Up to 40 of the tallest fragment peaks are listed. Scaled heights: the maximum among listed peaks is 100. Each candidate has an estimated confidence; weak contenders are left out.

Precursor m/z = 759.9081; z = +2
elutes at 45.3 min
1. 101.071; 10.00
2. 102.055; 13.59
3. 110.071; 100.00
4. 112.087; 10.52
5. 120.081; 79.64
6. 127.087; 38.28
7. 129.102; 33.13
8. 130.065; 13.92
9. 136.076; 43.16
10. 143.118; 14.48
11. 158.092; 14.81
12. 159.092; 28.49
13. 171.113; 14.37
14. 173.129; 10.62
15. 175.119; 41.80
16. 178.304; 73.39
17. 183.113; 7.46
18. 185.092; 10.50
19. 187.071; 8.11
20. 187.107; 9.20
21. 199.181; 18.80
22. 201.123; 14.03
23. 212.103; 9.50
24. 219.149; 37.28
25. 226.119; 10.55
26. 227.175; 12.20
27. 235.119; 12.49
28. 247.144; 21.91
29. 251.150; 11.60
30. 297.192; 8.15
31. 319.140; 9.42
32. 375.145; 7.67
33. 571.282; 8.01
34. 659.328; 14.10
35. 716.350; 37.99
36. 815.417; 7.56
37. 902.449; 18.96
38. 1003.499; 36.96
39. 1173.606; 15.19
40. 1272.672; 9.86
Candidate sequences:
  FVVGITSVGPAVC[+57.0215]GR, 99%
Molecular formula: C67H111N19O19S | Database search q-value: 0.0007 | Source protein: CLIP domain-containing serine protease (PPAF-1, A0A139ZSY5) | Position in protein: 339-353 | Organism: Scylla paramamosain | Order taken from the database: F1-V2, G4-I5, P10-G14
Peak assignments: 112.087 [immonium R-NH3], 120.081 [immonium F], 158.092 [y1-NH3], 175.119 [y1], 219.149 [a2], 226.119 [int(GPA)], 247.144 [b2], 375.145 [y3-NH3], 659.328 [y6], 716.350 [y7], 815.417 [y8], 902.449 [y9], 1003.499 [y10], 1173.606 [y12], 1272.672 [y13]

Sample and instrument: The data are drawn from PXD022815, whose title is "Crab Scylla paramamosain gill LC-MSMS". Origin (species): Scylla paramamosain. For digestion, trypsin was used. Peptides were fragmented with HCD and the spectra were recorded on Orbitrap Fusion Lumos.